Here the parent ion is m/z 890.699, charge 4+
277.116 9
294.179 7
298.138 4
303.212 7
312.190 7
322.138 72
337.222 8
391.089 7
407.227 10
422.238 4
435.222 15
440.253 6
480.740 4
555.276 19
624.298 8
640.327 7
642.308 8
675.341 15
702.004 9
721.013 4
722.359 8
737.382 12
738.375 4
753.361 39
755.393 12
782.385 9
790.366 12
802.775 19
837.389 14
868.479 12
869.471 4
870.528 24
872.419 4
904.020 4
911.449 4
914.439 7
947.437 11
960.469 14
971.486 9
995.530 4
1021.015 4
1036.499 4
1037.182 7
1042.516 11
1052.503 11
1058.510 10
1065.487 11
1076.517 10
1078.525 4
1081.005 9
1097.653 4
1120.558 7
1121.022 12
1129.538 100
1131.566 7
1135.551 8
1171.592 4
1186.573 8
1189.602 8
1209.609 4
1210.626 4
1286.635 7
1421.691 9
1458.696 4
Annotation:
mz,ion
303.212,y2
675.341,y5
790.366,y6
960.469,y8
480.740,y8²⁺
1421.691,y12
837.389,y14²⁺
947.437,y16²⁺
1052.503,y18²⁺
702.004,y18³⁺
1081.005,y19²⁺
721.013,y19³⁺
1129.538,y20²⁺
753.361,y20³⁺
1042.516,y28³⁺
322.138,b3
435.222,b4
1076.517,b10
1189.602,b11
1121.022,y20-NH3²⁺
971.486,b9-H2O
1058.510,b10-H2O
1171.592,b11-H2O
407.227,a4
294.179,int(PLT-H2O)
312.190,int(PLT)
422.238,int(PGPIG)
555.276,int(PLTQD)
642.308,int(PLTQDS)
Match: TGYLPLTQDSLIPGPIGYHDYQGIAVDENERK, probability 0.90
Molecular formula: C159H243N41O52 | Share of listed intensity explained: 64% | Bonds covered: 14 of 31 | Protein match: Class II aldolase/adducin N-terminal domain-containing protein (TRIADDRAFT_3859, B3RT80) | Residues: 129-160

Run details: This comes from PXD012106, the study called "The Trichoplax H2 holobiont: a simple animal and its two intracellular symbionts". Species of origin: Trichoplax sp. H2. Experimental condition: material: whole animals. Protein digestion was performed with trypsin. MS2 spectra: HCD, acquired on Q Exactive.